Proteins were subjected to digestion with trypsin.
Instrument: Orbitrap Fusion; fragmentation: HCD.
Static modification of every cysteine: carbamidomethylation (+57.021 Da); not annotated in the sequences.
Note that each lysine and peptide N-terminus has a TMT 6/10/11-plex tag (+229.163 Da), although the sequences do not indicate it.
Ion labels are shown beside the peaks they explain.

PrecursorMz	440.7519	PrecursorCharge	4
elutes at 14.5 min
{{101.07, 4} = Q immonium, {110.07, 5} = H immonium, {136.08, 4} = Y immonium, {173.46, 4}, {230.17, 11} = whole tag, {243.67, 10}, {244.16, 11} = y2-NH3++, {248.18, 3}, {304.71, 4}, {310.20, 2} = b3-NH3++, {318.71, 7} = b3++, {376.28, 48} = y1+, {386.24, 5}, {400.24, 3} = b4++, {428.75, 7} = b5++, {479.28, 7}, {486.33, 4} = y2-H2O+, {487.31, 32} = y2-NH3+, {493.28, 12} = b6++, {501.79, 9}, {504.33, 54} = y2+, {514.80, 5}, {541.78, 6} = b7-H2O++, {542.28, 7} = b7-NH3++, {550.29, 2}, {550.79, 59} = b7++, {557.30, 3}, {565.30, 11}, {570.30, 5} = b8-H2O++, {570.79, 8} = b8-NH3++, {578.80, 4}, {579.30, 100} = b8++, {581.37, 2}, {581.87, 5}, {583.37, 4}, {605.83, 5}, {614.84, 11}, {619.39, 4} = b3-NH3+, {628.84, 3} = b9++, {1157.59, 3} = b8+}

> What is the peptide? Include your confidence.
RLHYGEN[+0.9840]GVQK
Estimated confidence: 99%

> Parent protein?
Semenogelin-1 (SEMG1, P04279), residues 297 to 307.

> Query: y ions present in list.
y1 and y2.

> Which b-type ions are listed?
b3, b4, b5, b6, b7, b8 and b9.